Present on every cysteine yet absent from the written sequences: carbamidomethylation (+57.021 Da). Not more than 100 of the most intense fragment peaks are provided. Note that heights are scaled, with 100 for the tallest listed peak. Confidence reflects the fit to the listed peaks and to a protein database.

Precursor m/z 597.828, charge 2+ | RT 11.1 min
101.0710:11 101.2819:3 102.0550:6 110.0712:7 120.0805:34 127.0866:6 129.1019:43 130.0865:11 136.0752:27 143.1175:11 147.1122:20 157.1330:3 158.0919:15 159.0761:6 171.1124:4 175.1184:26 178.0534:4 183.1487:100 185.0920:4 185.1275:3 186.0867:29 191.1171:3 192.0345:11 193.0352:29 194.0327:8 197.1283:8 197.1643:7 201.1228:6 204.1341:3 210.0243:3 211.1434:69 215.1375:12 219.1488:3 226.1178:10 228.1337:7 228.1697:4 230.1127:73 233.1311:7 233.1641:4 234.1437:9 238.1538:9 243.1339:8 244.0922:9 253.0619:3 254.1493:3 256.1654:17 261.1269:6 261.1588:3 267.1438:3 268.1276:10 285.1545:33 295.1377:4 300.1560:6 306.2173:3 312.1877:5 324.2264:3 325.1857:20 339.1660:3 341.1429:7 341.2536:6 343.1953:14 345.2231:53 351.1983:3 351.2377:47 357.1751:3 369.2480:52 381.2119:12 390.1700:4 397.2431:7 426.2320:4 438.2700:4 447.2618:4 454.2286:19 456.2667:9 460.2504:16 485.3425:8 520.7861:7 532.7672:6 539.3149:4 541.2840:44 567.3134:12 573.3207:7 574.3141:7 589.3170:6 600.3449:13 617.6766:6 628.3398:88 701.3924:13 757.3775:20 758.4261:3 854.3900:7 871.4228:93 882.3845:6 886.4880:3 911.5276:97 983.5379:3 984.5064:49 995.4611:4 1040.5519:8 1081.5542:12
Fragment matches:
ion	m/z
y1+	175.12
y3+	345.22
y4+	460.25
y6+	628.34
y7+	757.38
y8+	871.42
y9+	984.51
y10+	1081.55
y10++	541.28
b2+	211.14
b3+	324.23
b4+	438.27
b5+	567.31
y1-NH3+	158.09
y8-NH3+	854.39
y10-NH3++	532.77
b3-H2O+	306.22
a2+	183.15
a5+	539.31
p-NH3++	589.32
internal-AN(deam)G	244.09
internal-PIN	325.19
internal-INE-H2O	339.17
internal-NEP	341.14
internal-INE	357.18
internal-PINE	454.23
imm(E)	102.06
Potential peptides:
- LPINEPAN(deam)GIR, 99%
Elemental formula: C52H87N15O17
Calculated mass: 1193.6404 Da
Share of listed intensity explained: 44%
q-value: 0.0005
Organism: Dictyostelium discoideum

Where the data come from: Species in the dataset: Dictyostelium discoideum and Salmonella enterica subsp. enterica serovar Typhimurium str. 14028S. Proteins were proteolysed with trypsin. Fragment spectra were generated by HCD and measured on Q Exactive.